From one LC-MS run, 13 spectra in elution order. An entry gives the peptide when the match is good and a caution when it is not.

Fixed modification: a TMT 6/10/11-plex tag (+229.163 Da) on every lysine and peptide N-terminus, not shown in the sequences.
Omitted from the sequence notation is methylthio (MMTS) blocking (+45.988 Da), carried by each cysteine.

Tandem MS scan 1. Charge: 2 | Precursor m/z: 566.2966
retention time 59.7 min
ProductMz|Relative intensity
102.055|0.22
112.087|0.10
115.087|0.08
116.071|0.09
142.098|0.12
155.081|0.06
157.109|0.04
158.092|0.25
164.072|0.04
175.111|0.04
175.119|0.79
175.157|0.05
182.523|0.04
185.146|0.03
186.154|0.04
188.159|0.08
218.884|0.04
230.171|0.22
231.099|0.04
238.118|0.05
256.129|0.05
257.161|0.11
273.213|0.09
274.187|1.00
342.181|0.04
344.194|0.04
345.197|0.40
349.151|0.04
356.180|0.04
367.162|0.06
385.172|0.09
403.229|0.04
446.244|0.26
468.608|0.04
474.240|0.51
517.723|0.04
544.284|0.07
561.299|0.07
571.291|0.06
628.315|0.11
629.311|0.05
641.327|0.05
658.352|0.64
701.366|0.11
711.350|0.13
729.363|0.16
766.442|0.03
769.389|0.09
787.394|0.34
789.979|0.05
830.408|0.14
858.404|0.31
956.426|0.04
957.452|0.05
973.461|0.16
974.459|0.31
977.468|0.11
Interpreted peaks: imm(E) 102.055, imm(R-17) 112.087, PG internal 155.081, y1-18 157.109, y1-17 158.092, y1 175.119, cleaved tag 230.171, TE internal 231.099, PGT-18 internal 238.118, PGT internal 256.129, y2-17 257.161, y2 274.187, b1 345.197, EPGT internal 385.172, y3 403.229, a2 446.244, b2 474.240, y5 561.299, b3 571.291, b4 628.315, y6-17 641.327, y6 658.352, a5 701.366, b5-18 711.350, b5 729.363, y7-18 769.389, y7 787.394, a6 830.408, b6 858.404
Match: DEPGTEVR, 0.99
Modifications: only the fixed ones
Elemental formula: C44[13C]4H79N12[15N]O18
Explained intensity: 77%
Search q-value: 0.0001
Protein match: Propionate--CoA ligase (ACSS1, G1T4S6)
Location: 134-141

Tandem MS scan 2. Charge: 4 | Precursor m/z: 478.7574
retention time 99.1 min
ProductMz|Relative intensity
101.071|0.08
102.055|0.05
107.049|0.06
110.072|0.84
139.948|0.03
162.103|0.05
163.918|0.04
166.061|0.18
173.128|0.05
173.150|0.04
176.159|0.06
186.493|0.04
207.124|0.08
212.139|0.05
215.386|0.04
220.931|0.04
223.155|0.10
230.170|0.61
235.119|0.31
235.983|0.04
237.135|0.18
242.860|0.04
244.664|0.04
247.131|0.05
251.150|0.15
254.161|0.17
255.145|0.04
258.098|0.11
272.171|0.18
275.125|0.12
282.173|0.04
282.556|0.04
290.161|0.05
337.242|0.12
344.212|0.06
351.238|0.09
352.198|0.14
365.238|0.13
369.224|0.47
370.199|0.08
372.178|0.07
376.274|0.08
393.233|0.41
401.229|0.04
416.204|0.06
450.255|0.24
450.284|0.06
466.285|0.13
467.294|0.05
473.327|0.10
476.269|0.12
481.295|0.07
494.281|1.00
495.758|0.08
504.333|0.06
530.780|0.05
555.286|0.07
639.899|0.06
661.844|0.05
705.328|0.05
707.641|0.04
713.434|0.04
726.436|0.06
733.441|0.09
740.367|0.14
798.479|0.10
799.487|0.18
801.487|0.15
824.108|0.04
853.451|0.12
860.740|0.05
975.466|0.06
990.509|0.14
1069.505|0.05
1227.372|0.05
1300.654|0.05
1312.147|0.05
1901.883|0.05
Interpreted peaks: imm(Q) 101.071, imm(E) 102.055, imm(H) 110.072, PH-28 internal 207.124, HL-28 internal 223.155, cleaved tag 230.170, PH internal 235.119, HH-28 internal 247.131, HL internal 251.150, y2-18 254.161, y2-17 255.145, y2 272.171, HH internal 275.125, y3-17 352.198, a1 365.238, y3 369.224, PHH internal 372.178, b1 393.233, a2 466.285, b2-18 476.269, b2 494.281, y9^2 495.758, y5 555.286, y7 740.367, y8 853.451, y9 990.509
Match: YTPPPHHLGQGEPRP, 0.99
Modifications: only the fixed ones
Elemental formula: C84[13C]4H131N24[15N]O23
Explained intensity: 62%
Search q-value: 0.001
Protein match: NADH dehydrogenase [ubiquinone] iron-sulfur protein 5 (NDUFS5, G1TXG9)
Location: 92-106

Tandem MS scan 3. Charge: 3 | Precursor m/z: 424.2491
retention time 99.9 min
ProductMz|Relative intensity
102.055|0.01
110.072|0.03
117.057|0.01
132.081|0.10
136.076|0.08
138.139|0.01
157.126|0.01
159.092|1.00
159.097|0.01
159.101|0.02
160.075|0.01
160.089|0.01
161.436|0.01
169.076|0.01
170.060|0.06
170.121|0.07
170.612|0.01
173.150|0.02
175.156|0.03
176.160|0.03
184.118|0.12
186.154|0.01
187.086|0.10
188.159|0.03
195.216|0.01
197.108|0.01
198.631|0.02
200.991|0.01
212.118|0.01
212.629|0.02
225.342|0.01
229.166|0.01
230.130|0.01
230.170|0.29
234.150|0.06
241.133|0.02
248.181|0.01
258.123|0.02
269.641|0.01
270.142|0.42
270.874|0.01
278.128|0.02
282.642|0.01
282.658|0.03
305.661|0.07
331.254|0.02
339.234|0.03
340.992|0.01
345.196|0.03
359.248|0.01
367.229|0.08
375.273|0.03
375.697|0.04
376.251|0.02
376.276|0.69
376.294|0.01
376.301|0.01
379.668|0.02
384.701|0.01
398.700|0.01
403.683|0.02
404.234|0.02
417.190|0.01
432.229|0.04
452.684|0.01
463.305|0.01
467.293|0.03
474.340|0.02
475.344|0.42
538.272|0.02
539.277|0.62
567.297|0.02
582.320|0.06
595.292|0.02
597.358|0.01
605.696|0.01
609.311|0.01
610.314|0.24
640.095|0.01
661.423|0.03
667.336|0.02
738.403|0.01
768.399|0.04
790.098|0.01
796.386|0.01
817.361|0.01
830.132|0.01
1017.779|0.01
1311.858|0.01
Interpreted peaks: imm(H) 110.072, imm(W) 159.092, b1^2 184.118, b2^2 212.629, AW-28 internal 230.130, cleaved tag 230.170, AW internal 258.123, b3^2 270.142, b4^2 305.661, a1 339.234, y1-17 359.248, b1 367.229, y1 376.276, b5^2 398.700, y2 475.344, b3 539.277, a4 582.320, b4 610.314, y3 661.423, a5 768.399, b5 796.386
Match: HGDAWVK, 0.99
Modifications: only the fixed ones
Elemental formula: C53[13C]8H93N13[15N]2O14
Explained intensity: 73%
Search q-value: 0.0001
Protein match: Propionate--CoA ligase (ACSS1, G1T4S6)
Location: 339-345

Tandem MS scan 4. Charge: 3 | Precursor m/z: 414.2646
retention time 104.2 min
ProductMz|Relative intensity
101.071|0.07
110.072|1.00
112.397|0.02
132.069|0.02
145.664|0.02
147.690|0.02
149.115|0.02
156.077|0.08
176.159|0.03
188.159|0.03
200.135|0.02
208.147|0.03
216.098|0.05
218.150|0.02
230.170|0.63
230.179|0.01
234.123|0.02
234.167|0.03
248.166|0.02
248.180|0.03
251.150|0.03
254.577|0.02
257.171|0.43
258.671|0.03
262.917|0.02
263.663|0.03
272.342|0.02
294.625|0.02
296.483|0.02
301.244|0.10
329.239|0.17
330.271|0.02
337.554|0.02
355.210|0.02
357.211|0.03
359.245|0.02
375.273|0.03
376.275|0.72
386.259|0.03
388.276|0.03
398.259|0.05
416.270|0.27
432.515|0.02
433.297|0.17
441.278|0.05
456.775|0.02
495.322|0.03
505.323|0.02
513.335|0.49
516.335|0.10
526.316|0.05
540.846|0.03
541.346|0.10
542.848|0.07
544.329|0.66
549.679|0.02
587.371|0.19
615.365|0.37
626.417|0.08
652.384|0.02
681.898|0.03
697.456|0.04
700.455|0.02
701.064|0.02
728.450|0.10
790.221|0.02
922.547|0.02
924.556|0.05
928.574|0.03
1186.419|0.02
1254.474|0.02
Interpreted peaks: imm(Q) 101.071, imm(H) 110.072, SQ internal 216.098, cleaved tag 230.170, LH internal 251.150, y2^2 257.171, a1 301.244, b1 329.239, y1-17 359.245, y1 376.275, a2 388.276, b2-18 398.259, b2 416.270, y6^2 456.775, y2-18 495.322, y2 513.335, a3 516.335, b3-18 526.316, b3 544.329, a4 587.371, b4 615.365, y3 626.417, y4 697.456, a5 700.455, b5 728.450
Match: VSQALHK, 0.99
Modifications: only the fixed ones
Elemental formula: C50[13C]8H99N13[15N]2O14
Explained intensity: 80%
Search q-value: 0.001

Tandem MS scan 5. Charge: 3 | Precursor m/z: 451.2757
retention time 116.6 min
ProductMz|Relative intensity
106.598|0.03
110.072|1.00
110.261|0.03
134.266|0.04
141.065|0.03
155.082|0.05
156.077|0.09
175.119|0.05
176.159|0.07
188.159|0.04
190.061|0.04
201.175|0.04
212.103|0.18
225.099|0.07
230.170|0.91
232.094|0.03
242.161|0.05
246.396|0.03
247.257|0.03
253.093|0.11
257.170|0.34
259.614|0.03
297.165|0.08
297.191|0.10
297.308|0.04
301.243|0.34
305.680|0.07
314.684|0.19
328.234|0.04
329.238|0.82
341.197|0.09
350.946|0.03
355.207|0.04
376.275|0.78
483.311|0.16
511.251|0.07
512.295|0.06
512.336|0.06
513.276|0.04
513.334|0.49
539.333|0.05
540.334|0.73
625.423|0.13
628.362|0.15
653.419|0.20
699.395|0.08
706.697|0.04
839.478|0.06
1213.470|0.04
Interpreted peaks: imm(H) 110.072, PG internal 155.082, PGG internal 212.103, DH-28 internal 225.099, cleaved tag 230.170, DH internal 253.093, y2^2 257.170, a1 301.243, y3-18^2 305.680, y3^2 314.684, b1 329.238, y4-18^2 341.197, y1 376.275, b3 483.311, PGGLAD internal 511.251, y8^2 512.295, a4 512.336, y2 513.334, b4 540.334, a5 625.423, y3 628.362, b5 653.419, y4 699.395, b7 839.478
Match: VPGGLADHK, 0.99
Modifications: only the fixed ones
Elemental formula: C55[13C]8H104N14[15N]2O16
Explained intensity: 86%
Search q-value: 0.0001
Protein match: Decorin (DCN, Q28888)
Location: 285-293

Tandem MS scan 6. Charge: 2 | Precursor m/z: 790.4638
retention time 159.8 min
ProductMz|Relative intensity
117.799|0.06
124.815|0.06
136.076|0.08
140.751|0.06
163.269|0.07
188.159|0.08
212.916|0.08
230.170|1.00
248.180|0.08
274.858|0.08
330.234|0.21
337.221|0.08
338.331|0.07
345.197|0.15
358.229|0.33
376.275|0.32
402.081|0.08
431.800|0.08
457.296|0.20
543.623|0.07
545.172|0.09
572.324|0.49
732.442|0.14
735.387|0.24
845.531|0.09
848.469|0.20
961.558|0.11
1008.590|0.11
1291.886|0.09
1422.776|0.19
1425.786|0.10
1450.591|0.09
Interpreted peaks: imm(Y) 136.076, cleaved tag 230.170, a1 330.234, b1 358.229, y1 376.275, b2 457.296, b3 572.324, y4 732.442, b4 735.387, y5 845.531, b5 848.469, b6 961.558, y6 1008.590
Match: QVDYLINEK, 0.99
Modifications: only the fixed ones
Elemental formula: C66[13C]8H120N14[15N]2O21
Explained intensity: 68%
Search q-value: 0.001
Protein match: Aspartate aminotransferase (GOT1, A0A5F9CJY4)
Location: 399-407

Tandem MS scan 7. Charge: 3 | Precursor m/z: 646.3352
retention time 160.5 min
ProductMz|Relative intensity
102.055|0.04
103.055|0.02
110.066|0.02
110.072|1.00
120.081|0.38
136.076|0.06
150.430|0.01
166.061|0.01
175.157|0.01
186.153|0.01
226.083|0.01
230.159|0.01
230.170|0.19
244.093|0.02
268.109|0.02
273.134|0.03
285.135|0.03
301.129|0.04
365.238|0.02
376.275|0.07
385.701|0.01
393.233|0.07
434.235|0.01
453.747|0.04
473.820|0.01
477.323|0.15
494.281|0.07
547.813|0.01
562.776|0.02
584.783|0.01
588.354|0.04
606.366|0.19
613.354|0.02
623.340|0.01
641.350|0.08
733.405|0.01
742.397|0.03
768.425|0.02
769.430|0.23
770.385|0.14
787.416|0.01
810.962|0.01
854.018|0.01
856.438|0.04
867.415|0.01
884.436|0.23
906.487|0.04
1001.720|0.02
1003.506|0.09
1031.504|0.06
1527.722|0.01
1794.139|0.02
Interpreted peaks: imm(E) 102.055, imm(H) 110.072, imm(F) 120.081, imm(Y) 136.076, EN-18 internal 226.083, y2-18^2 230.159, cleaved tag 230.170, EN internal 244.093, HY-28 internal 273.134, FH internal 285.135, HY internal 301.129, a1 365.238, y1 376.275, b1 393.233, y5^2 453.747, y2 477.323, b2 494.281, b7^2 584.783, y3-18 588.354, y3 606.366, a3 613.354, b3-18 623.340, b3 641.350, a4 742.397, y4 769.430, b4 770.385, a5 856.438, b5-17 867.415, b5 884.436, y5 906.487, a6 1003.506, b6 1031.504, y10-17 1527.722
Match: YTFENFHYETK, 0.99
Modifications: only the fixed ones
Elemental formula: C86[13C]8H131N17[15N]2O25
Explained intensity: 93%
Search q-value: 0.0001
Protein match: Myozenin 2 (MYOZ2, A0A5F9C8L8)
Location: 75-85

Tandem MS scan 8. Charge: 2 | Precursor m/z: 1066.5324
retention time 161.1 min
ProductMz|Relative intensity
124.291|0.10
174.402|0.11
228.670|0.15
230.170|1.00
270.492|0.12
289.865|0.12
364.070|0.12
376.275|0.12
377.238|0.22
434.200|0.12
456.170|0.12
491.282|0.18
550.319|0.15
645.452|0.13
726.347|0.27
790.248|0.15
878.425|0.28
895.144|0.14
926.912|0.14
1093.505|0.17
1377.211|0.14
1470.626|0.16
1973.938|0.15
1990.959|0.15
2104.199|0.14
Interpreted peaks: cleaved tag 230.170, y1 376.275, b1 377.238, b2 491.282, a3 550.319, y4 726.347, b6 878.425, b8 1093.505
Match: FNSQGDTNTIVCNSK, 0.90
Modifications: only the fixed ones
Elemental formula: C83[13C]8H148N22[15N]2O30S2
Explained intensity: 51%
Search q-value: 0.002
Protein match: Galectin (LGALS1, G1TPZ1)
Location: 49-63

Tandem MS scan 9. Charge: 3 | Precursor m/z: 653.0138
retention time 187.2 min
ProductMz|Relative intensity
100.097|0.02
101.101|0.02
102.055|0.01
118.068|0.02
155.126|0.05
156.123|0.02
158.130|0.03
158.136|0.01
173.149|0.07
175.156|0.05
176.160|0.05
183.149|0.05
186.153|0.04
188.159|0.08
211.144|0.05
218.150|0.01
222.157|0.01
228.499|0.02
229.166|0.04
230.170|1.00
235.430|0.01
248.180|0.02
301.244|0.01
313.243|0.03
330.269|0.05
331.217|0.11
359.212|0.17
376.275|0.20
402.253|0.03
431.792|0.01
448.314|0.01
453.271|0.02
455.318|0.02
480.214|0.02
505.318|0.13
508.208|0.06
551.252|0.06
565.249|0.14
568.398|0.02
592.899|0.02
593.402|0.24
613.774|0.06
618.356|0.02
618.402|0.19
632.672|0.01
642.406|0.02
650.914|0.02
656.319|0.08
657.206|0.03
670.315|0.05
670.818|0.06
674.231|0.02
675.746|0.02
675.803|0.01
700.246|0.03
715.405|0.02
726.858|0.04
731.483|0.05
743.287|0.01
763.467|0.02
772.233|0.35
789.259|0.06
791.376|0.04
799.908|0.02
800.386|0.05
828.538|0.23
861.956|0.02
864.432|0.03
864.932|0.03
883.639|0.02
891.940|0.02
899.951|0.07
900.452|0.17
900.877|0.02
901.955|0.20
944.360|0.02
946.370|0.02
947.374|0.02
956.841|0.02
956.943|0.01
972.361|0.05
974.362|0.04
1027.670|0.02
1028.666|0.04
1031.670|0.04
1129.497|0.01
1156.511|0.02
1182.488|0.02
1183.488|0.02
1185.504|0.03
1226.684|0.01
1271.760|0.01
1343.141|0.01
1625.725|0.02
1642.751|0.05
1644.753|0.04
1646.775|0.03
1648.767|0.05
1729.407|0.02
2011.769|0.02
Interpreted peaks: imm(E) 102.055, cleaved tag 230.170, a1 331.217, b1 359.212, y1 376.275, PILE internal 453.271, a2 480.214, y2 505.318, b2 508.208, b5^2 565.249, KPI internal 568.398, y6^2 593.402, b6^2 613.774, y3 618.402, y7-17^2 642.406, y7^2 650.914, b3 657.206, b7^2 670.315, b7^2 iso1 670.818, b8^2 726.858, y4 731.483, b4 772.233, b9^2 791.376, y9^2 799.908, y5 828.538, b5 1129.497
Match: ECCDKPILEK, 0.75; else ECCDKPLLEK, 0.25
These differ only by I and L, which have the same mass.

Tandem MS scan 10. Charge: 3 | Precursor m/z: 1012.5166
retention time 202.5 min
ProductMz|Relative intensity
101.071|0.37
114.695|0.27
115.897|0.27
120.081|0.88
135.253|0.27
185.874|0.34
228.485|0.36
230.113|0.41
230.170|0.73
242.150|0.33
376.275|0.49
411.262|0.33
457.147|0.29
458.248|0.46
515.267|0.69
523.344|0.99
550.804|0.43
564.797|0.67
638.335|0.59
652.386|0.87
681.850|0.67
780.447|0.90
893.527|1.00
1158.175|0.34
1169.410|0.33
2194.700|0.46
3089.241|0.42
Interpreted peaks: imm(Q) 101.071, imm(F) 120.081, QT internal 230.113, cleaved tag 230.170, QI internal 242.150, y1 376.275, b7^2 458.248, b8^2 515.267, y2 523.344, b9^2 564.797, b10^2 638.335, y3 652.386, b11^2 681.850, y4 780.447, y5 893.527
Match: RAEGANSNVFSM[Oxidation]FEQTQIQEFK, 0.90
Modifications: oxidation on M12
Elemental formula: C127[13C]8H209N33[15N]2O42S
Explained intensity: 71%
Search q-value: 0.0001
Protein match: Myosin regulatory light chain 2, ventricular/cardiac muscle isoform (MYL2, Q7M2V4)
Location: 9-30

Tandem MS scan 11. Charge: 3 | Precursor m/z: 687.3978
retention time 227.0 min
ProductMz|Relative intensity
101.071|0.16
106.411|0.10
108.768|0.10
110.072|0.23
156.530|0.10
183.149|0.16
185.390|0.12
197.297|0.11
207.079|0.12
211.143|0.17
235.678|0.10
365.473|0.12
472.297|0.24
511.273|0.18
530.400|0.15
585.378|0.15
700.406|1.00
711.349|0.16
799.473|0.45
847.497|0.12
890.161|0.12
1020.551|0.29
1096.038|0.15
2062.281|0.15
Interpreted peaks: imm(Q) 101.071, imm(H) 110.072, PL-28 internal 183.149, PL internal 211.143, b2 472.297, y4 511.273, b3 585.378, b4 700.406, y6 711.349, b5 799.473, y9 1020.551
Match: ELIDVLQPLVAEHQAR, 0.90
Modifications: only the fixed ones
Elemental formula: C89[13C]4H155N24[15N]O27
Explained intensity: 67%
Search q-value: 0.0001
Protein match: Tryptophan--tRNA ligase, cytoplasmic (WARS1, P23612)
Location: 437-452

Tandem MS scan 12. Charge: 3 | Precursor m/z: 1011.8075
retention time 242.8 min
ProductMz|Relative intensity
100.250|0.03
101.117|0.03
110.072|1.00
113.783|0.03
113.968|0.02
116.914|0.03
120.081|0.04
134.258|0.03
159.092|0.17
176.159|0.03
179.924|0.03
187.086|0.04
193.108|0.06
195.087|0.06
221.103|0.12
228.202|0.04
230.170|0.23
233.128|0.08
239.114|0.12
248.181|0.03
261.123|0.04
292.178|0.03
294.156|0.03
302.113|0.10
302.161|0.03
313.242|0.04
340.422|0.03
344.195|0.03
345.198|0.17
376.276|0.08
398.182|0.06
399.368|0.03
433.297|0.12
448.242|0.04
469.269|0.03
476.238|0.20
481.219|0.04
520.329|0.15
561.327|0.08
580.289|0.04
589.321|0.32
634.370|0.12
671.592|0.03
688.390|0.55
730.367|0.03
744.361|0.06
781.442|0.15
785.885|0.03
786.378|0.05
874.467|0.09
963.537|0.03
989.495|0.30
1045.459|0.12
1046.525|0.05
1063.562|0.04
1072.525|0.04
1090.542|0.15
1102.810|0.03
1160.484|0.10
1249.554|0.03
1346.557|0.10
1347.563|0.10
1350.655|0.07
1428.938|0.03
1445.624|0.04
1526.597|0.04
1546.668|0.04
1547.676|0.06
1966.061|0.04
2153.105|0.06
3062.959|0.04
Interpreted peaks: imm(H) 110.072, imm(F) 120.081, imm(W) 159.092, HT-18 internal 221.103, cleaved tag 230.170, PY-28 internal 233.128, HT internal 239.114, PY internal 261.123, WD internal 302.113, b1 345.198, y1 376.276, PYH internal 398.182, y2 433.297, a2 448.242, b2 476.238, y3 520.329, a3 561.327, b3 589.321, y4 634.370, b4 688.390, b10^2 744.361, y5 781.442, b11-18^2 785.885, b5 874.467, b6 989.495, y7 1045.459, b7-18 1072.525, b7 1090.542, y8 1160.484, y9 1346.557, y9 iso1 1347.563, b9 1350.655, y10 1445.624, y11 1546.668, y11 iso1 1547.676
Match: DMLVWDTPYHTVWDCDFNSGK, 0.99
Modifications: only the fixed ones
Elemental formula: C131[13C]8H199N29[15N]2O39S3
Explained intensity: 80%
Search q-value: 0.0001
Protein match: Propionate--CoA ligase (ACSS1, G1T4S6)
Location: 80-100

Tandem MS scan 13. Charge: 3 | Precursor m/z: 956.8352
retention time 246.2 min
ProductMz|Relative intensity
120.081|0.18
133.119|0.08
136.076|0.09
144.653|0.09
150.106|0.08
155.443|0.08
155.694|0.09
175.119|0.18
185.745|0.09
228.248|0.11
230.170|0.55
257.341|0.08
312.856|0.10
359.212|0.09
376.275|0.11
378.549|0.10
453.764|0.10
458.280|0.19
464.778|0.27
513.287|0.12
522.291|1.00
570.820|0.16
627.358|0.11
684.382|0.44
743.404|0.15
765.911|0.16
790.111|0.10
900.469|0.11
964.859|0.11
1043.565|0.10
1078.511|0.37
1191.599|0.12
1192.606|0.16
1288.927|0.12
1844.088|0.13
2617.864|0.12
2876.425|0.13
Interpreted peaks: imm(F) 120.081, imm(Y) 136.076, y1 175.119, cleaved tag 230.170, b1 359.212, b4^2 464.778, b5-18^2 513.287, b5^2 522.291, b6^2 570.820, b7^2 627.358, b8^2 684.382, b9^2 765.911, b5 1043.565, y12 1078.511, y13 1191.599, y13 iso1 1192.606
Match: EKPDDPLNYFIGGCAGGLTLGAR, 0.90
Modifications: only the fixed ones
Elemental formula: C121[13C]8H204N30[15N]2O37S2
Explained intensity: 64%
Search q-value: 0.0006
Protein match: NADH dehydrogenase [ubiquinone] 1 alpha subcomplex subunit 11 (NDUFA11, G1U3P6)
Location: 93-115

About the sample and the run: Species of origin: Oryctolagus cuniculus. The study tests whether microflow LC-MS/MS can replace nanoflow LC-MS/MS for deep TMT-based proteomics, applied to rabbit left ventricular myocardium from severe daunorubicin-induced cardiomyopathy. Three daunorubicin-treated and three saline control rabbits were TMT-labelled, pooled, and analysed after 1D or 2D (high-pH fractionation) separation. Conditions of this sample: strain: New Zealand White; material: left ventricular myocardium; tmt channels: daunorubicin-treated and saline control, 3 animals each. Peptides were generated by digestion with trypsin. Fragmentation: HCD; instrument: Q Exactive.